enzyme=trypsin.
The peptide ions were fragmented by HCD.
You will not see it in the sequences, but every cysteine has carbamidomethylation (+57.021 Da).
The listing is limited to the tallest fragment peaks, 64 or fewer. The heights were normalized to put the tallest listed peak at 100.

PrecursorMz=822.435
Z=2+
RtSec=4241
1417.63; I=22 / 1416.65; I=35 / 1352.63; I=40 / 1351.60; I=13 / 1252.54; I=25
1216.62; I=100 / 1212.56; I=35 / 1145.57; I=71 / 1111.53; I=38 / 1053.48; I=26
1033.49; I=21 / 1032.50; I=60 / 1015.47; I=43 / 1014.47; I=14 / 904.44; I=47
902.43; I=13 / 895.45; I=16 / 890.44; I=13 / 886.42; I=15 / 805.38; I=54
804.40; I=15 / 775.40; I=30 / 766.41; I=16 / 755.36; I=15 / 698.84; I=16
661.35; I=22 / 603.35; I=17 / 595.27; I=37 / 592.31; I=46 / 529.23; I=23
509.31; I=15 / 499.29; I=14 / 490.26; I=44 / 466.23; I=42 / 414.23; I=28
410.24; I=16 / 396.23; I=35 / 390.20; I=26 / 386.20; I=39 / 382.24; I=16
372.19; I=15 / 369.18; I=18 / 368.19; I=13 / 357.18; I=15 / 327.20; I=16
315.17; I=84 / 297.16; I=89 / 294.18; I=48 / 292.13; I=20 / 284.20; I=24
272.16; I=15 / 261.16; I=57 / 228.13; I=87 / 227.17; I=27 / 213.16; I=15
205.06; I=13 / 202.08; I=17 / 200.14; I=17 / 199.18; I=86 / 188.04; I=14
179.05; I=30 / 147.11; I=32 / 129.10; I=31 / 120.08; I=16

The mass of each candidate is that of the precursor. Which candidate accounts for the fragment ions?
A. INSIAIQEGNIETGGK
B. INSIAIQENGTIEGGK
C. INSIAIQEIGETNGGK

Best fit: B
For the b and y ions, the match counts are 10 for A, 12 for B and 10 for C.

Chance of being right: 99%
Explained peaks:
129.10  y1-18
147.11  y1
200.14  a2
202.08  int(NS)
228.13  b2
261.16  y3
272.16  int(SIA)
297.16  b3-18
315.17  b3
357.18  int(IEGG)
372.19  y4-18
386.20  int(NSIA)
390.20  y4
410.24  b4-18
499.29  b5
661.35  y7
775.40  y8
886.42  y9-18
904.44  y9
1015.47  y10-17
1032.50  y10
1145.57  y11
1216.62  y12